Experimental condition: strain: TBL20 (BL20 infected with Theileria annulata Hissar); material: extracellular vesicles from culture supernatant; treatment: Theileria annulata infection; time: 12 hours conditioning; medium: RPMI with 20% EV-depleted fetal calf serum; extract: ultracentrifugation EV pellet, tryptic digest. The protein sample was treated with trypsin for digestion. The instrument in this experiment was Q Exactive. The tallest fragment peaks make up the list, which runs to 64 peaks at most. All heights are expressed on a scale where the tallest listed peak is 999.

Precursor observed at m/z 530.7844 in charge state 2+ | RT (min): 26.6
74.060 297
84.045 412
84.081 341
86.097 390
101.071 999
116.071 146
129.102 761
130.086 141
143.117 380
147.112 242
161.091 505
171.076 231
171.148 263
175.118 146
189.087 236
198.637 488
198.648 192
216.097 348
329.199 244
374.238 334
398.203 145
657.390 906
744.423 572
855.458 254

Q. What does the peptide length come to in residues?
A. Number of residues: 10.

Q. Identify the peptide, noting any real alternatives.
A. TSQSPSVNIK
Probability: 99%

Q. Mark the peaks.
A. a1 at 74.06 | immonium Q-NH3 at 84.05 | immonium K-NH3 at 84.08 | immonium L/I at 86.10 | immonium Q at 101.07 | y1-H2O at 129.10 | y1-NH3 at 130.09 | y1 at 147.11 | a2 at 161.09 | b2-H2O at 171.08 | b2 at 189.09 | int. SQ at 216.10 | y6 2+ at 329.20 | y3 at 374.24 | int. PSVN at 398.20 | y6 at 657.39 | y7 at 744.42 | y8-NH3 at 855.46

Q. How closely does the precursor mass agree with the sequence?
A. The m/z calculates to 530.7853, so the error is -1.7 ppm.